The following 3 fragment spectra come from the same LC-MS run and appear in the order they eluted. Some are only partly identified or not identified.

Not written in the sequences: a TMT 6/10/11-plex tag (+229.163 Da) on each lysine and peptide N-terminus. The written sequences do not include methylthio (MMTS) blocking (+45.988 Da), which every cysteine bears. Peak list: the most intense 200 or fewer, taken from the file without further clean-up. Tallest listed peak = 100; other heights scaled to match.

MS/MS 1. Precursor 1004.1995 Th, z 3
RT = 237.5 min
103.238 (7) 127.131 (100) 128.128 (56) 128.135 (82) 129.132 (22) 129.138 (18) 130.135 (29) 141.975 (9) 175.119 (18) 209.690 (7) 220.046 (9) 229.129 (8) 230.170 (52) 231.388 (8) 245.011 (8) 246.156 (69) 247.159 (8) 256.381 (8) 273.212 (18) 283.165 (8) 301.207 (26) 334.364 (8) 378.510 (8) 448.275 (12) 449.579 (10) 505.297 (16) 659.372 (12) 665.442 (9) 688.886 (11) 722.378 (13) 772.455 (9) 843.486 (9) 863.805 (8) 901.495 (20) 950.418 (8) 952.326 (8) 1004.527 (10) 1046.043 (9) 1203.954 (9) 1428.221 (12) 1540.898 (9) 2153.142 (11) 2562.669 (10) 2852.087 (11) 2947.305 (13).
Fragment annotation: y1 +R 175.12, y2 +A 246.16, y6 722.38, y10^2 688.89, b1 +A 301.21, b2 +F 448.28, b3 +G 505.30, b5 +PG 659.37, b6 +L 772.46, b7 +E 901.50, y2-NH3 229.13, a1 273.21, whole tag 230.17, reporter 127.13, reporter 128.13, reporter 128.14, reporter 129.13, reporter 129.14, reporter 130.14, y2 iso1 247.16
Assignment: AFGPGLEPTGCIVDKPAEFTIDAR picked at isotope +2
Match probability: 90%
Not ruled out: none close
Modified residues: only the fixed ones
Bonds covered: 10 of 23
Stretches of unproven order: P4-G5, P8-D14, K15-E18, F19-D22

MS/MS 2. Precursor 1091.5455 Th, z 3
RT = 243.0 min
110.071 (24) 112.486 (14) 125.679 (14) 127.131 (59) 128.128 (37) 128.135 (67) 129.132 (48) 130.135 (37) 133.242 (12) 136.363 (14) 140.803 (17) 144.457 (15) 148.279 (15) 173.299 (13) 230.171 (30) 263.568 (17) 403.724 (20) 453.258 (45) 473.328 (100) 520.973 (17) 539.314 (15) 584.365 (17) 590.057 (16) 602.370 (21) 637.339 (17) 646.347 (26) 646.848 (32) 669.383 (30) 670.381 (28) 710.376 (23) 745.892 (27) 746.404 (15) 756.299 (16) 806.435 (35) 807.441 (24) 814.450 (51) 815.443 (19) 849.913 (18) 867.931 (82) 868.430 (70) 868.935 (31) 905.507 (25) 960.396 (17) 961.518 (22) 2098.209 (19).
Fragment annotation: y2 +PK 473.33, y3 +E 602.37, y5 +PD 814.45, y6 +F 961.52, b3 +LYY 669.38, b4 +H 806.44, b4^2 403.72, b5 +V 905.51, b5^2 453.26, b9^2 646.35, b10^2 +Q 710.38, b11^2 +A 745.89, b13^2 +ED 867.93, y3-H2O 584.37, b9-H2O^2 637.34, H immonium 110.07, whole tag 230.17, reporter 127.13, reporter 128.13, reporter 128.14, reporter 129.13, reporter 130.14, b9^2 iso1 646.85, b3 iso1 670.38, b4 iso1 807.44, b13^2 iso1 868.43, b13^2 iso2 868.94
Assignment: LYYHVLGTDQAEDILCAEFPDEPK picked at isotope +2
Match probability: 90%
Not ruled out: none close
Modified residues: only the fixed ones
Bonds covered: 11 of 23
Stretches of unproven order: L1-Y3, L6-D9, E12-D13, I14-E18, P20-D21, P23-K24

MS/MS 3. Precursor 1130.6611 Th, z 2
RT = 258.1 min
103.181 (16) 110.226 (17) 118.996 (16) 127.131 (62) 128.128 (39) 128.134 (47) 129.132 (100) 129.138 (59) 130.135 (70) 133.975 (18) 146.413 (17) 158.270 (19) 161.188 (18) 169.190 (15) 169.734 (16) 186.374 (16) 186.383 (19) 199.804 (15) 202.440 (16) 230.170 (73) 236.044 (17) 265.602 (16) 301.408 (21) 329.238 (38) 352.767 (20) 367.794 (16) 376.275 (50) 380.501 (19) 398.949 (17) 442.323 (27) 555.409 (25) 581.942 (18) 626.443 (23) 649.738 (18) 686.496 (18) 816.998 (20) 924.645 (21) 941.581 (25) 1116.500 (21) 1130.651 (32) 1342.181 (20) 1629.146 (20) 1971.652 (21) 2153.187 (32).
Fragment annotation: y1 +K 376.28, b1 +V 329.24, b2 +L 442.32, b3 +L 555.41, b4 +A 626.44, b7 +SVE 941.58, whole tag 230.17, reporter 127.13, reporter 128.13, reporter 128.13, reporter 129.13, reporter 129.14, reporter 130.14
Assignment: VLLASVEEATWNLLDK picked at isotope +1
Match probability: 80%
Not ruled out: none close

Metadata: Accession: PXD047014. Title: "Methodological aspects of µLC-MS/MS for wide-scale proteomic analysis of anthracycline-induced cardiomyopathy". Organism: Oryctolagus cuniculus. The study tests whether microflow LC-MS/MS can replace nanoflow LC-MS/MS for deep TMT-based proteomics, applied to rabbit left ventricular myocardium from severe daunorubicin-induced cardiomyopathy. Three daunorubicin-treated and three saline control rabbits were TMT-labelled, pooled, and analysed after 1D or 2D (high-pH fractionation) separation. Conditions of this sample: strain: New Zealand White; material: left ventricular myocardium; tmt channels: daunorubicin-treated and saline control, 3 animals each. The peptides come from proteins digested with trypsin. The instrument in this experiment was Q Exactive; ions were fragmented by HCD.